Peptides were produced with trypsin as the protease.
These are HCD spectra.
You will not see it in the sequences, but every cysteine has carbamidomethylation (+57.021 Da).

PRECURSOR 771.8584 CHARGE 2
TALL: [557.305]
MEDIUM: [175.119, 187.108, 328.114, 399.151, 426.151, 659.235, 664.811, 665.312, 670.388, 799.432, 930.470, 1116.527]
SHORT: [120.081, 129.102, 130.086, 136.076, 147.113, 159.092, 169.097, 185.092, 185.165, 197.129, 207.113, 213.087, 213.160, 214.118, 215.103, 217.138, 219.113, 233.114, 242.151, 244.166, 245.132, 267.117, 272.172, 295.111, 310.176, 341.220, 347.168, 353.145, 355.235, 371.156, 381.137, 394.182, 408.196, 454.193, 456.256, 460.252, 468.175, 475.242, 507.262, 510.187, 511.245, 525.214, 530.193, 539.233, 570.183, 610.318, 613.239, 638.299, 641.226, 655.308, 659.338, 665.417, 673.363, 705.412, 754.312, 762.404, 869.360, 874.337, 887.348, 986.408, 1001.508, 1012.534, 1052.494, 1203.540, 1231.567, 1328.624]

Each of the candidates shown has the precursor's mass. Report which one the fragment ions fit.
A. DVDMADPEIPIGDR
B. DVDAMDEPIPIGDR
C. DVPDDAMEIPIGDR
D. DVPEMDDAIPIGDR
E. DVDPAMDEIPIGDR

C, DVPDDAMEIPIGDR. Looking at matched b and y ions, we get 10 for A, 9 for B, 14 for C, 10 for D and 11 for E.

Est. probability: 99%
Fragment assignments: 175.119 (y1), 185.092 (internal PD-CO), 187.108 (a2), 197.129 (internal VP), 213.087 (internal PD), 215.103 (b2), 328.114 (internal PDD), 347.168 (y3), 399.151 (internal PDDA), 460.252 (y4), 530.193 (internal PDDAM), 557.305 (y5), 659.235 (internal PDDAME), 664.811 (y12(2+)), 665.312 (y12(2+) M+1), 670.388 (y6), 799.432 (y7), 930.470 (y8), 986.408 (b9), 1001.508 (y9), 1116.527 (y10), 1231.567 (y11), 1328.624 (y12)